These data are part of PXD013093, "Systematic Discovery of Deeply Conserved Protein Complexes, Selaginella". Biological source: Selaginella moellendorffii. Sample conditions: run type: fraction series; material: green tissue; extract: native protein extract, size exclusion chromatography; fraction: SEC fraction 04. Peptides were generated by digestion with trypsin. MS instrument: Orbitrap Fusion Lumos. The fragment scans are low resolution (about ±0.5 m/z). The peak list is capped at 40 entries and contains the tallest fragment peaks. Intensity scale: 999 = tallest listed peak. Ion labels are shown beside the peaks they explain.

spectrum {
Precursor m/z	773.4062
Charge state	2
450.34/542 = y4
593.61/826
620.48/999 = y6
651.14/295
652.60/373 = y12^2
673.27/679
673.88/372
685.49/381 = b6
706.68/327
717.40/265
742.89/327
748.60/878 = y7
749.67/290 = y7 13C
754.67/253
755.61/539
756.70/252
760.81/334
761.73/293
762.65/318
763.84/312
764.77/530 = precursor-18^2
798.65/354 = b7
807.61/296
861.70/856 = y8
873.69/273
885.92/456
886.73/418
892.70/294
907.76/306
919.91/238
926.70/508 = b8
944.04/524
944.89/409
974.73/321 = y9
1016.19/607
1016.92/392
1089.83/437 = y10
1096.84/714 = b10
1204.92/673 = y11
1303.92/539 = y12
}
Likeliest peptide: LEVDDLLQGLSSEK 0.99
Modifications: none
Elemental formula: C66H112N16O26
Theoretical neutral mass: 1544.7934 Da
Matched intensity: 47%
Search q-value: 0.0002
Organism: Selaginella moellendorffii
Order not shown by the fragments: L1-E2, G9-L10, S11-K14